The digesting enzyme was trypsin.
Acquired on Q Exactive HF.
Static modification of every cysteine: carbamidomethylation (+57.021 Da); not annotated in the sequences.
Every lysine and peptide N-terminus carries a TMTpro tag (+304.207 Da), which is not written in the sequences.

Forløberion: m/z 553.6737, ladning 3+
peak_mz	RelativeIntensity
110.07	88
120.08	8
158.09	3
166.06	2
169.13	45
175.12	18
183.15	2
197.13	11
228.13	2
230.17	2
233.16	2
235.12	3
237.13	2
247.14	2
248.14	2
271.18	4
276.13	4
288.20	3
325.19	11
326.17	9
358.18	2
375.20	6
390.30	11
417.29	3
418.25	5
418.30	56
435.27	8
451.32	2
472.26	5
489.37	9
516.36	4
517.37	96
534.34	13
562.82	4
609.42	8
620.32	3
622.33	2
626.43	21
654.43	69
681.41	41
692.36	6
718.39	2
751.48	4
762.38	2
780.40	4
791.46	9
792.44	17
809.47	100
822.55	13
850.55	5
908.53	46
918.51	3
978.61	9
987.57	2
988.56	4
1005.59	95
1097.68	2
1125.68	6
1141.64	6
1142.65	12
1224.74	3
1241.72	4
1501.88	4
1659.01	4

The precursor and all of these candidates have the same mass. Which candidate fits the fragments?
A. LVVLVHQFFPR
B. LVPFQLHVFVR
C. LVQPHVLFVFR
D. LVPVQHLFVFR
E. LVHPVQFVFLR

Option E.

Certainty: high, 99%
Identified fragments: y_1 = 175.12 | y_2 = 288.20 | y_3 = 435.27 | y_4 = 534.34 | y_5 = 681.41 | y_6 = 809.47 | y_7 = 908.53 | y_8 = 1005.59 | y_9 = 1142.65 | y_10 = 1241.72 | b_1 = 418.30 | b_2 = 517.37 | b_3 = 654.43 | b_4 = 751.48 | b_5 = 850.55 | b_6 = 978.61 | b_7 = 1125.68 | b_8 = 1224.74 | y_1-NH3 = 158.09 | y_2-NH3 = 271.18 | y_3-NH3 = 418.25 | y_6-NH3 = 792.44 | y_8-NH3 = 988.56 | a_1 = 390.30 | a_2 = 489.37 | a_3 = 626.43 | a_5 = 822.55 | a_7 = 1097.68 | parent = 1659.01 | internal-PV-CO = 169.13 | internal-PV = 197.13 | internal-VQ = 228.13 | internal-HP = 235.12 | internal-VH = 237.13 | internal-FV = 247.14 | internal-QF-CO = 248.14 | internal-QF = 276.13 | internal-PVQ = 325.19 | internal-VQF = 375.20 | internal-PVQF = 472.26 | internal-PVQFVF = 718.39 | immonium H = 110.07 | immonium F = 120.08